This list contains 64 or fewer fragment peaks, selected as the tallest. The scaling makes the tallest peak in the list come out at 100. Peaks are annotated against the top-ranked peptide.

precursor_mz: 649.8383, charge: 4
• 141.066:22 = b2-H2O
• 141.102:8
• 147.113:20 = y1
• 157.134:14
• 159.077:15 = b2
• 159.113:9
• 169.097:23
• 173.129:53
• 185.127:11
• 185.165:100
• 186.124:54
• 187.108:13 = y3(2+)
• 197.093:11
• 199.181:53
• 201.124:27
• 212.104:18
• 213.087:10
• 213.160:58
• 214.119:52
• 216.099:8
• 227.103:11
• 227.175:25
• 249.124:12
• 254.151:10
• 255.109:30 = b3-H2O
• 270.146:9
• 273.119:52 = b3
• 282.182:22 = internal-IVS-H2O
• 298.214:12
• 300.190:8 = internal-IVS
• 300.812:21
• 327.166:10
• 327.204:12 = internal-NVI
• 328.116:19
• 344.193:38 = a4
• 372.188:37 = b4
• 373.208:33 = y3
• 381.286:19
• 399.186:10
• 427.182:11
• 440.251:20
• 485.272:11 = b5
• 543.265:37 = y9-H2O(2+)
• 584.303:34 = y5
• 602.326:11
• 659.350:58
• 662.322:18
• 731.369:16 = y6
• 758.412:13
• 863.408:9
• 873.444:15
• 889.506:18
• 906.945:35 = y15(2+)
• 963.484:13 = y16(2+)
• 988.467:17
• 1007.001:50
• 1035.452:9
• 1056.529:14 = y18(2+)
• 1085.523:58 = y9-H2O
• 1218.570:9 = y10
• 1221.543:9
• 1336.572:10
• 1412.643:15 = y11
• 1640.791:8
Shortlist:
* GTNVIVSLSSILH[Carbamidomethyl]DDKEFPNPEK (medium)
* GTNVIVSLSSILHDDK[Carbamidomethyl]EFPNPEK (very low)
Localization is not certain.
From protein: Cytochrome P450 2C11 (Cyp2c11, P08683) | Species: Rattus norvegicus | Precursor neutral mass: 2595.324 Da

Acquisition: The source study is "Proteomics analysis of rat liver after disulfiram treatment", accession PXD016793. Sample from Rattus norvegicus. Experimental condition: strain: Sprague-Dawley; material: liver; treatment: disulfiram; dose: 100 mg/kg body weight; medium: standard diet; time: 12 weeks. The proteins underwent trypsin digestion. Precursors were fragmented using HCD; instrument: Q Exactive.